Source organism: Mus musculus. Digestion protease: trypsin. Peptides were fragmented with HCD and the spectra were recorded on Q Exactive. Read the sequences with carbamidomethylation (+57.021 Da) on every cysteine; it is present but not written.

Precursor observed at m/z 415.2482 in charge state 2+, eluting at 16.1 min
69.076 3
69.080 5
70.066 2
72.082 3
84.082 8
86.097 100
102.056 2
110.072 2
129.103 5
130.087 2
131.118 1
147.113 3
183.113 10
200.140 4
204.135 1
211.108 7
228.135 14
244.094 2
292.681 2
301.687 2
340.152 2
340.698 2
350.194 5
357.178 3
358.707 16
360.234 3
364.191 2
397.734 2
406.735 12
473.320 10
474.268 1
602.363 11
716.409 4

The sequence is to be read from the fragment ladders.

Precursor m/z = 415.2482, charge = 2+, neutral mass = 828.482 Da.

The y series goes from the C-terminus, and its starting value is water plus a proton (19.018):
y1 147.113: +128.095 = K
y2 204.135: +57.022 = G
y3 360.234: +156.099 = R
y4 473.320: +113.086 = L/I
y5 602.363: +129.043 = E
y6 716.409: +114.046 = N
Intact peptide (MH+) less the final y ion: 113.08 = L/I

In the b series, reading runs from the N-terminus and begins at a proton (1.007):
b2 228.135: +227.128 = a mass that would fit A + R, or L/I + N, or Q + V
b3 357.178: +129.043 = E

matched_peptide = LNELRGK; calculated_mass = 828.482 Da. The ladders do not distinguish L from I.

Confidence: confident, 99%
Fragment ions: {"L/I immonium": 86.097, "y6++": 358.707, "b2": 228.135, "p-NH3++": 406.735, "y5": 602.363, "y4": 473.320, "K-NH3 immonium": 84.082, "b2-NH3": 211.108, "y1-H2O": 129.103, "y6-NH3++": 350.194, "a2": 200.140, "y6": 716.409, "y3": 360.234, "y1": 147.113, "b3": 357.178, "y5-H2O++": 292.681, "E immonium": 102.056, "b3-NH3": 340.152, "internal-NE": 244.094, "y5++": 301.687, "y1-NH3": 130.087, "y2": 204.135}